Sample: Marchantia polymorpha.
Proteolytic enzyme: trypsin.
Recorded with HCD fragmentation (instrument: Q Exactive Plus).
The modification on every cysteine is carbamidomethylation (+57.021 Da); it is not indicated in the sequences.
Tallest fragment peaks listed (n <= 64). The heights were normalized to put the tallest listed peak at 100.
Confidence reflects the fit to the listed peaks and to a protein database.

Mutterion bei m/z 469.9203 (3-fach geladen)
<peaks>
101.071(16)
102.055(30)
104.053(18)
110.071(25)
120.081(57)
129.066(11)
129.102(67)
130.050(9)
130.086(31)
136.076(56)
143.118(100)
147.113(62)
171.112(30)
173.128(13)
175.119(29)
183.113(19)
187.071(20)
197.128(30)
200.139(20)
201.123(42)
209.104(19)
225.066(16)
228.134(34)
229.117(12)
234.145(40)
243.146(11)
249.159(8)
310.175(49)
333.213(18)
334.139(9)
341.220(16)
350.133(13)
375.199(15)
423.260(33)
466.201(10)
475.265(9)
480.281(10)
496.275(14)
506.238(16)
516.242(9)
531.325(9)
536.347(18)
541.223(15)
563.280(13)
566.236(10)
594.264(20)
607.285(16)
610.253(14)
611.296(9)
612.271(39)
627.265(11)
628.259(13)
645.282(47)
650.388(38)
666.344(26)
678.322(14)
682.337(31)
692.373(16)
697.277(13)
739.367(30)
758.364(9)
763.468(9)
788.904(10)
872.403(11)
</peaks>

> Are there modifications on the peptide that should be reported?
No, none to report.

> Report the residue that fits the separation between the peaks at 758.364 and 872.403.
Taking the difference yields 114.039, in agreement with asparagine (N), residue mass 114.043.

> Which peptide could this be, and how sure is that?
NKESGEINILYK
Certainty: 99%
Also possible: none found

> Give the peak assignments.
102.055: imm(E), 129.102: y1-H2O, 130.086: y1-NH3, 136.076: imm(Y), 147.113: y1, 243.146: b2, 310.175: y2, 341.220: internal INI, 423.260: y3, 475.265: y8^2, 516.242: b5, 536.347: y4, 627.265: b6-H2O, 628.259: b6-NH3, 645.282: b6, 650.388: y5, 758.364: b7, 763.468: y6, 872.403: b8

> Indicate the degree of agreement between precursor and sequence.
We calculate m/z 469.9208, so the error is -1.0 ppm.